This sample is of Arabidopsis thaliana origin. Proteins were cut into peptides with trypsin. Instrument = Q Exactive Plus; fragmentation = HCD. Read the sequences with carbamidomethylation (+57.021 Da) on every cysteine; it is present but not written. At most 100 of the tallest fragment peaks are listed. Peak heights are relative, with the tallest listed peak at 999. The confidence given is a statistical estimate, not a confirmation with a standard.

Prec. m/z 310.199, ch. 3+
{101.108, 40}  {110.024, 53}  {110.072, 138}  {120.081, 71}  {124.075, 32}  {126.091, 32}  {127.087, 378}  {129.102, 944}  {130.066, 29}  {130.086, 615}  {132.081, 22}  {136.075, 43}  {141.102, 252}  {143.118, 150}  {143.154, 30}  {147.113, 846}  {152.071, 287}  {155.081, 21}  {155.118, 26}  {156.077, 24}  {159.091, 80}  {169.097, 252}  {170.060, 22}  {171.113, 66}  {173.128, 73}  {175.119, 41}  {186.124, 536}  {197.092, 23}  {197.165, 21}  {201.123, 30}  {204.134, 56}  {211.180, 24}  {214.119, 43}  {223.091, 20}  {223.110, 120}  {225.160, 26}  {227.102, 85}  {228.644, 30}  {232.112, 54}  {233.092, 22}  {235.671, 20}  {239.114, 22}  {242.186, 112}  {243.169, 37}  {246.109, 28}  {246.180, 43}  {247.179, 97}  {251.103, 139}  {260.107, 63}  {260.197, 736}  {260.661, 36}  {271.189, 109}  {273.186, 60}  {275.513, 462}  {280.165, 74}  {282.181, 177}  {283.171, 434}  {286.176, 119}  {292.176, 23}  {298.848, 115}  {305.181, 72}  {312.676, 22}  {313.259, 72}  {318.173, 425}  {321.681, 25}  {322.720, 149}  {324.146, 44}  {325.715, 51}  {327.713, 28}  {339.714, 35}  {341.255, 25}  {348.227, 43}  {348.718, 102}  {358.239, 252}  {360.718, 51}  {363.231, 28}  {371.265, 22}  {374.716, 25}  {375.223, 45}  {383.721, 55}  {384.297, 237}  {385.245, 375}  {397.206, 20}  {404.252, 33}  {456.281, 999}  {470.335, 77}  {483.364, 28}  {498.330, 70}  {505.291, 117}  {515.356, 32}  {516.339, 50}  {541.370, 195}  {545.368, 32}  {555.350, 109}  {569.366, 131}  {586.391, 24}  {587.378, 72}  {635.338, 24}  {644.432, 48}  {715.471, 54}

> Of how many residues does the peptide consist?
8 amino acid residues.

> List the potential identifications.
1. NVAVK(+42.05)DLK - probable

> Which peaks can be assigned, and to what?
147.113: y1, 260.197: y2, 375.223: y3, 545.368: y4, 273.186: y4^2, 644.432: y5, 322.720: y5^2, 715.471: y6, 358.239: y6^2, 214.119: b2, 129.102: y1-18, 130.086: y1-17, 242.186: y2-18, 243.169: y2-17, 197.092: b2-17, 186.124: a2, 341.255: int. AVK(+42.05), 385.245: int. VK(+42.05)D, 456.281: int. AVK(+42.05)D, 498.330: int. VK(+42.05)DL, 101.108: imm. K

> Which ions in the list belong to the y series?
y1, y2, y3, y4, y5 and y6.

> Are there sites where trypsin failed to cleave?
Zero.